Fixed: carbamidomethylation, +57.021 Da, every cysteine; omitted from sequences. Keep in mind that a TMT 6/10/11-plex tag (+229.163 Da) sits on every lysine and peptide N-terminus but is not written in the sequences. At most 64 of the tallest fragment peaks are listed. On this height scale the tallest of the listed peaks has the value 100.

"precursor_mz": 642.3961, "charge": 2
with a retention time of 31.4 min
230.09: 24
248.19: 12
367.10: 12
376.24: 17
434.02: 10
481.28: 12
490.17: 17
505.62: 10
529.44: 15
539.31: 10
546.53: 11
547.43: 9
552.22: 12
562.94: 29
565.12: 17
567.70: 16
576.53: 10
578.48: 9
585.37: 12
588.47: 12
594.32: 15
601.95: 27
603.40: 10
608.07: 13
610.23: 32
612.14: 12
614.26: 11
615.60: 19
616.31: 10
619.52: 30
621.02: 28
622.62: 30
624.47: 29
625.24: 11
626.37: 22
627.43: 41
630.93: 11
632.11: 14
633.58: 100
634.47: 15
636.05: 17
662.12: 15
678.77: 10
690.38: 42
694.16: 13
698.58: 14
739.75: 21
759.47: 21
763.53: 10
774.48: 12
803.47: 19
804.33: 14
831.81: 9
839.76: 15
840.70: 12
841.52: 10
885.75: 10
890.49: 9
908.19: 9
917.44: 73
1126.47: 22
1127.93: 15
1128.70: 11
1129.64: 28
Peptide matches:
* HNLSLNK (confident, 98%)
Chemical formula: C51[13C]8H100N14[15N]2O15 | Error: +1.0 ppm | Share of listed intensity explained: 28% | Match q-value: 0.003 | Residues the ladder does not order: none
Fragment ions:
| m/z | ion |
|---|---|
| 367.10 | b1 |
| 376.24 | y1 |
| 481.28 | b2 |
| 490.17 | y2 |
| 585.37 | y3-H2O |
| 594.32 | b3 |
| 603.40 | y3 |
| 633.58 | precursor-H2O 2+ |
| 690.38 | y4 |
| 803.47 | y5 |
| 890.49 | b6-H2O |
| 917.44 | y6 |

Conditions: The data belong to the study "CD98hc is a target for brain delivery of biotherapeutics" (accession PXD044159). This sample is of Homo sapiens origin. Digestion of the proteins employed trypsin. Spectra were acquired by CID fragmentation; the instrument was Orbitrap Fusion. MS2 resolution: low (0.5 m/z tolerance).